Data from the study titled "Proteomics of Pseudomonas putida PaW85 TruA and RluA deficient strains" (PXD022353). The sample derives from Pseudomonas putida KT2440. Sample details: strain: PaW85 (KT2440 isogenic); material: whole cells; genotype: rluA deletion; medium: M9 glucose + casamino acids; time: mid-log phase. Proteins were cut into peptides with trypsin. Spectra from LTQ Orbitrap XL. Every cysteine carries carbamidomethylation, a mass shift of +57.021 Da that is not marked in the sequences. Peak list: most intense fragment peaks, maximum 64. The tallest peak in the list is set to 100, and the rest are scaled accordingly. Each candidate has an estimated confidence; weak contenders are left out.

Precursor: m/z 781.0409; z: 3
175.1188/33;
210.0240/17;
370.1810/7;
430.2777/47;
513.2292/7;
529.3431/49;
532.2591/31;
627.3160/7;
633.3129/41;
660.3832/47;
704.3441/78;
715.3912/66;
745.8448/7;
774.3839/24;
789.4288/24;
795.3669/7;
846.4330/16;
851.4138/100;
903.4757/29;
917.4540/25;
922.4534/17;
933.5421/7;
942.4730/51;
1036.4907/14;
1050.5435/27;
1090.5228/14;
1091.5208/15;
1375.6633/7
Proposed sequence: MPEVGIFPAYEANAFATGWNR
Confidence: confident
Mods: none | Calculated mass: 2340.0997 Da | Precursor error: +0.5 ppm | Bonds covered: 10 of 20 | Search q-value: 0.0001
Peak assignments: 175.1188 = y1+, 532.2591 = y4+, 627.3160 = b6+, 633.3129 = y5+, 704.3441 = y6+, 774.3839 = b7+, 851.4138 = y7+, 922.4534 = y8+, 942.4730 = b9+, 1036.4907 = y9+